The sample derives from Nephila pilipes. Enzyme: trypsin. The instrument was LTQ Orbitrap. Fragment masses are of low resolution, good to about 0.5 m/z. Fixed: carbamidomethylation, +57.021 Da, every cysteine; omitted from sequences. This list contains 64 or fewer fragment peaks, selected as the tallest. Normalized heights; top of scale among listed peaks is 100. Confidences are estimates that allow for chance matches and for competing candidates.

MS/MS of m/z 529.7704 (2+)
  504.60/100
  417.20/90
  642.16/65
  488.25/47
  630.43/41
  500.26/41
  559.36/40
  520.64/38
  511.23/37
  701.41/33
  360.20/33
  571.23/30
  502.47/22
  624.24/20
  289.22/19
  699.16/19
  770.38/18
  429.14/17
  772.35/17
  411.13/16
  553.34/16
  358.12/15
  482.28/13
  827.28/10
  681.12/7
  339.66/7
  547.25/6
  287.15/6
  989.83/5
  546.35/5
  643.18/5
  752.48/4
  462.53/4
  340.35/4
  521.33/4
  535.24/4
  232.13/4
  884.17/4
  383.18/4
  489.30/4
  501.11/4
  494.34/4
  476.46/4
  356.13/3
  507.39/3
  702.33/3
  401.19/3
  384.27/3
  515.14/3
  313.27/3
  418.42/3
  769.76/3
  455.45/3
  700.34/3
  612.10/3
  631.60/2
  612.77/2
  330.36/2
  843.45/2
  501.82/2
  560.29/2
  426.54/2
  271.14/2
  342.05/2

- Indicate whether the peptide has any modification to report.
  None to report.

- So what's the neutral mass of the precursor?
  M = (m/z − 1.00728) × 2 = 1057.526 Da.

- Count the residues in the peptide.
  The peptide is 14 residues long.

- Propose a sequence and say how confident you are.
  ASGAAAAAAGAGGR (prob. 0.99)

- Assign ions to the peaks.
  232.13: y2, 271.14: y3-H2O, 287.15: b4, 289.22: y3, 358.12: b5, 360.20: y4, 401.19: a6, 411.13: b6-H2O, 417.20: y5, 429.14: b6, 482.28: b7-H2O, 488.25: y6, 489.30: y6 isotope, 494.34: y13^2+, 500.26: b7, 501.11: b7 isotope, 520.64: prec-H2O^2+, 553.34: b8-H2O, 559.36: y7, 560.29: y7 isotope, 571.23: b8, 624.24: b9-H2O, 630.43: y8, 631.60: y8 isotope, 701.41: y9, 702.33: y9 isotope, 770.38: b11, 772.35: y10, 827.28: b12, 843.45: y11

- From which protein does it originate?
  Major ampullate spidroin 3C variant 1 (MaSp3C1, A0A8X6USJ2), residues 423 to 436.